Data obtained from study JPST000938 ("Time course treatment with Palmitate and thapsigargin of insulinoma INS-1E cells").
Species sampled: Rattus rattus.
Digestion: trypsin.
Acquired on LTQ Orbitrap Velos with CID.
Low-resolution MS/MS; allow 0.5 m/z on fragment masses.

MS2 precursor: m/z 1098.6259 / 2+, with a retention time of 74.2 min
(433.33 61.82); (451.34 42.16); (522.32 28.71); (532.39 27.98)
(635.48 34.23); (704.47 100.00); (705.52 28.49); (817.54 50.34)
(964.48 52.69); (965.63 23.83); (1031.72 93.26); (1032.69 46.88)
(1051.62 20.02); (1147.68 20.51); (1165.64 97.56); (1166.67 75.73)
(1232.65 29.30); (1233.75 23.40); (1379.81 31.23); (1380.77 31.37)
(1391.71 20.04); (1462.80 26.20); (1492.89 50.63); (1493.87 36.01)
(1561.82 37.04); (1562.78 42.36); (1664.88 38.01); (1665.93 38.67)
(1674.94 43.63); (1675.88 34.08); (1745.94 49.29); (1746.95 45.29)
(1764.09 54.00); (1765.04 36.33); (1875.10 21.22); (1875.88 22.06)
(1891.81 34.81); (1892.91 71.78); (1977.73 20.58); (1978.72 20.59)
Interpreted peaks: 433.33 is b1 | 451.34 is y1 | 522.32 is y2 | 532.39 is b2 | 635.48 is y3 | 704.47 is b4 | 705.52 is b4 isotope | 817.54 is b5 | 964.48 is b6 | 965.63 is b6 isotope | 1031.72 is y7 | 1032.69 is y7 isotope | 1051.62 is b7 | 1147.68 is b8-H2O | 1165.64 is b8 | 1166.67 is b8 isotope | 1232.65 is y9 | 1233.75 is y9 isotope | 1379.81 is y10 | 1380.77 is y10 isotope | 1391.71 is b10 | 1462.80 is b11 | 1492.89 is y11 | 1493.87 is y11 isotope | 1561.82 is b12 | 1562.78 is b12 isotope | 1664.88 is y13 | 1665.93 is y13 isotope | 1674.94 is b13 | 1675.88 is b13 isotope | 1745.94 is b14 | 1746.95 is b14 isotope | 1764.09 is y14 | 1765.04 is y14 isotope
Candidate sequences:
* (+304.21)-QVGDIFSNPEAVLAK(+304.21) (99%)
Modified residues: an iTRAQ 8-plex tag on the N-terminus and an iTRAQ 8-plex tag on K15
Chemical formula: C85[13C]14H162N24[15N]2O29
Monoisotopic mass: 2195.2411 Da
Precursor mass error: -1.8 ppm
Intensity explained: 89%
Source protein: Exocyst complex component 5 (Exoc5, P97878)
Neutral mass: 2195.237 Da
Residues the ladder does not order: G3-D4, P9-E10